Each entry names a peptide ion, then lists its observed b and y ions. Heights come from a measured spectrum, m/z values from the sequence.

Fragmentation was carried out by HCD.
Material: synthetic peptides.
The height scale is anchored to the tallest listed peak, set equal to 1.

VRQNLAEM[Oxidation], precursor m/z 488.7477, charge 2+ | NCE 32
- <mz>166.053</mz><i>1.00</i> y(1)
- <mz>256.177</mz><i>0.05</i> b(2)
- <mz>295.096</mz><i>0.10</i> y(2)
- <mz>306.185</mz><i>0.03</i> b(5)^2+
- <mz>341.703</mz><i>0.02</i> b(6)^2+
- <mz>366.133</mz><i>0.05</i> y(3)
- <mz>384.235</mz><i>0.03</i> b(3)
- <mz>479.217</mz><i>0.01</i> y(4)
- <mz>498.278</mz><i>0.27</i> b(4)
- <mz>611.362</mz><i>0.37</i> b(5)
- <mz>682.399</mz><i>0.63</i> b(6)
- <mz>811.442</mz><i>0.50</i> b(7)

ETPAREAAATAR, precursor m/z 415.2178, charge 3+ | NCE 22
- <mz>175.119</mz><i>0.08</i> y(1)
- <mz>209.624</mz><i>0.02</i> y(4)^2+
- <mz>231.098</mz><i>0.06</i> b(2)
- <mz>347.204</mz><i>0.06</i> y(3)
- <mz>418.241</mz><i>0.18</i> y(4)
- <mz>423.233</mz><i>0.05</i> y(8)^2+
- <mz>458.752</mz><i>0.06</i> y(9)^2+
- <mz>489.278</mz><i>0.16</i> y(5)
- <mz>507.278</mz><i>1.00</i> y(10)^2+
- <mz>560.315</mz><i>0.03</i> y(6)

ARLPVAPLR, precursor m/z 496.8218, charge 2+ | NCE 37
- <mz>175.119</mz><i>0.65</i> y(1)
- <mz>219.645</mz><i>0.02</i> b(4)^2+
- <mz>228.146</mz><i>0.31</i> b(2)
- <mz>304.698</mz><i>0.04</i> b(6)^2+
- <mz>326.711</mz><i>0.21</i> y(6)^2+
- <mz>341.230</mz><i>0.10</i> b(3)
- <mz>353.224</mz><i>0.05</i> b(7)^2+
- <mz>383.253</mz><i>0.02</i> y(7)^2+
- <mz>385.256</mz><i>0.11</i> y(3)
- <mz>438.282</mz><i>0.01</i> b(4)
- <mz>456.293</mz><i>0.21</i> y(4)
- <mz>461.303</mz><i>0.03</i> y(8)^2+
- <mz>537.351</mz><i>0.13</i> b(5)
- <mz>555.361</mz><i>0.13</i> y(5)
- <mz>608.388</mz><i>0.62</i> b(6)
- <mz>652.414</mz><i>1.00</i> y(6)
- <mz>705.441</mz><i>0.03</i> b(7)
- <mz>765.498</mz><i>0.50</i> y(7)
- <mz>818.525</mz><i>0.15</i> b(8)

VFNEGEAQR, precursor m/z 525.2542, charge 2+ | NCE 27
- <mz>175.119</mz><i>0.04</i> y(1)
- <mz>247.144</mz><i>0.30</i> b(2)
- <mz>303.178</mz><i>0.03</i> y(2)
- <mz>361.187</mz><i>0.09</i> b(3)
- <mz>374.215</mz><i>0.11</i> y(3)
- <mz>402.186</mz><i>0.06</i> y(7)^2+
- <mz>475.720</mz><i>0.12</i> y(8)^2+
- <mz>490.230</mz><i>0.04</i> b(4)
- <mz>503.257</mz><i>0.06</i> y(4)
- <mz>560.279</mz><i>0.45</i> y(5)
- <mz>689.321</mz><i>0.24</i> y(6)
- <mz>803.364</mz><i>1.00</i> y(7)
- <mz>950.433</mz><i>0.16</i> y(8)

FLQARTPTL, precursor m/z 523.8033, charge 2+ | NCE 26
- <mz>132.102</mz><i>0.06</i> y(1)
- <mz>261.160</mz><i>0.29</i> b(2)
- <mz>330.202</mz><i>0.09</i> y(3)
- <mz>389.218</mz><i>0.08</i> b(3)
- <mz>393.727</mz><i>0.17</i> y(7)^2+
- <mz>407.732</mz><i>0.02</i> b(7)^2+
- <mz>431.250</mz><i>0.03</i> y(4)
- <mz>450.269</mz><i>0.09</i> y(8)^2+
- <mz>458.256</mz><i>0.06</i> b(8)^2+
- <mz>587.351</mz><i>0.09</i> y(5)
- <mz>616.357</mz><i>0.05</i> b(5)
- <mz>658.388</mz><i>0.42</i> y(6)
- <mz>717.404</mz><i>0.11</i> b(6)
- <mz>786.447</mz><i>1.00</i> y(7)
- <mz>899.531</mz><i>0.06</i> y(8)
- <mz>915.505</mz><i>0.08</i> b(8)

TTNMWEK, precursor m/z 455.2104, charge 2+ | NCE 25
- <mz>147.113</mz><i>0.08</i> y(1)
- <mz>203.103</mz><i>0.33</i> b(2)
- <mz>276.155</mz><i>0.06</i> y(2)
- <mz>317.146</mz><i>0.04</i> b(3)
- <mz>404.687</mz><i>0.07</i> y(6)^2+
- <mz>448.186</mz><i>0.02</i> b(4)
- <mz>462.235</mz><i>0.16</i> y(3)
- <mz>593.275</mz><i>0.17</i> y(4)
- <mz>707.318</mz><i>1.00</i> y(5)
- <mz>808.366</mz><i>0.27</i> y(6)

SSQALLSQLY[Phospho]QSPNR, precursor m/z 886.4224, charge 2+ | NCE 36
- <mz>175.071</mz><i>0.04</i> b(2)
- <mz>175.119</mz><i>0.11</i> y(1)
- <mz>303.130</mz><i>0.27</i> b(3)
- <mz>374.167</mz><i>0.60</i> b(4)
- <mz>386.215</mz><i>0.29</i> y(3)
- <mz>473.247</mz><i>0.28</i> y(4)
- <mz>487.251</mz><i>0.20</i> b(5)
- <mz>600.335</mz><i>0.04</i> b(6)
- <mz>601.305</mz><i>0.15</i> y(5)
- <mz>844.335</mz><i>0.33</i> y(6)
- <mz>957.419</mz><i>0.35</i> y(7)
- <mz>1172.510</mz><i>1.00</i> y(9)
- <mz>1285.594</mz><i>0.54</i> y(10)
- <mz>1398.678</mz><i>0.16</i> y(11)
- <mz>1469.715</mz><i>0.09</i> y(12)